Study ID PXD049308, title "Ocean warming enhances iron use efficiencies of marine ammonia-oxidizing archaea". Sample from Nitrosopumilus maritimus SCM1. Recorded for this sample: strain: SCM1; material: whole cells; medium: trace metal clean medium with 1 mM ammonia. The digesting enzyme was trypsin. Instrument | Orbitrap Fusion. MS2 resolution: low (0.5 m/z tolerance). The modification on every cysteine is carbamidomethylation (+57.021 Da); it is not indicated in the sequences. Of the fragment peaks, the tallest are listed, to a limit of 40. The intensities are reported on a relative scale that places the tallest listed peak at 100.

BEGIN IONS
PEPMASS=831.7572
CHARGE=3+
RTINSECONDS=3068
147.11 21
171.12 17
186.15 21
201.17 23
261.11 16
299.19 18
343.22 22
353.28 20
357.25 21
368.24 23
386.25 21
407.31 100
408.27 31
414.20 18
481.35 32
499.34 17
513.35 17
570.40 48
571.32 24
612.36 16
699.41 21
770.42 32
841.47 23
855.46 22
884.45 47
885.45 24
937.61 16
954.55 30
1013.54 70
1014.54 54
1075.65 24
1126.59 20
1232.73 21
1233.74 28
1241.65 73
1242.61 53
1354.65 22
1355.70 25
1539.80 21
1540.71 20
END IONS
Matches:
  GLQSIINEVGQIDIENAEYPYK (confidence 99%)
Mods: none | Elemental formula: C111H173N27O38 | Calculated monoisotopic mass: 2492.2435 Da | Error: +2.5 ppm | Bond coverage: 16 of 21 | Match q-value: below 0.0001 | From protein: DNA-directed RNA polymerase subunit beta (Nmar_0347, A9A459) | Organism: Nitrosopumilus maritimus | Neutral mass: 2492.250 Da
Peak identities: 147.11 y1; 171.12 b2; 299.19 b3; 368.24 b4-H2O; 386.25 b4; 407.31 y3; 408.27 y3 M+1; 481.35 b5-H2O; 499.34 b5; 570.40 y4 or b11²⁺; 612.36 b6; 699.41 y5; 770.42 y6; 855.46 b8; 884.45 y7; 885.45 y7 M+1; 937.61 b9-NH3; 954.55 b9; 1013.54 y8; 1014.54 y8 M+1; 1126.59 y9; 1241.65 y10; 1242.61 y10 M+1; 1354.65 y11; 1539.80 y13; 1540.71 y13 M+1